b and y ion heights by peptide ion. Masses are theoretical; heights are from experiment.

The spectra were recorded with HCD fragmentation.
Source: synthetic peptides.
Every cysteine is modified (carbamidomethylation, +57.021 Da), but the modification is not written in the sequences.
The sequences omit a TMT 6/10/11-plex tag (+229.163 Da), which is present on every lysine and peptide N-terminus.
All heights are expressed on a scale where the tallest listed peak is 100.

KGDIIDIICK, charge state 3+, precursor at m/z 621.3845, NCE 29
268.657, int 1 y2^2
325.199, int 5 y3^2
376.276, int 8 y1
380.242, int 61 b3^2
381.741, int 1 y4^2
436.784, int 16 b4^2
493.326, int 29 b5^2
536.306, int 40 y2
550.839, int 100 b6^2
607.381, int 62 b7^2
649.390, int 24 y3
663.924, int 41 b8^2
743.939, int 6 b9^2
762.474, int 28 y4
877.501, int 15 y5
985.645, int 1 b5
1100.672, int 4 b6
1103.670, int 17 y7
1213.756, int 2 b7

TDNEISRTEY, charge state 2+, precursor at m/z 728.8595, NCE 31
331.218, int 10 b1
446.245, int 70 b2
523.277, int 30 b7^2
560.288, int 20 b3
573.801, int 10 b8^2
638.323, int 80 b9^2
655.305, int 10 y5
689.330, int 70 b4
768.389, int 30 y6
802.414, int 50 b5
889.446, int 20 b6
897.431, int 10 y7
1011.474, int 100 y8
1126.501, int 20 y9

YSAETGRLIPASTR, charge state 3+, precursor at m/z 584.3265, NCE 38
175.119, int 67 y1
266.148, int 18 y5^2
276.167, int 6 y2
322.690, int 1 y6^2
363.199, int 6 y3
393.234, int 15 b1
434.236, int 8 y4
457.283, int 1 y8^2
480.266, int 12 b2
485.793, int 5 y9^2
497.761, int 33 b7^2
531.289, int 100 y5
536.317, int 51 y10^2
551.303, int 20 b3
554.303, int 16 b8^2
600.838, int 1 y11^2
610.845, int 27 b9^2
636.357, int 5 y12^2
644.373, int 17 y6
659.372, int 5 b10^2
679.873, int 11 y13^2
680.345, int 44 b4
694.890, int 12 b11^2
738.406, int 10 b12^2
757.457, int 19 y7
781.393, int 8 b5
788.930, int 9 b13^2
838.414, int 5 b6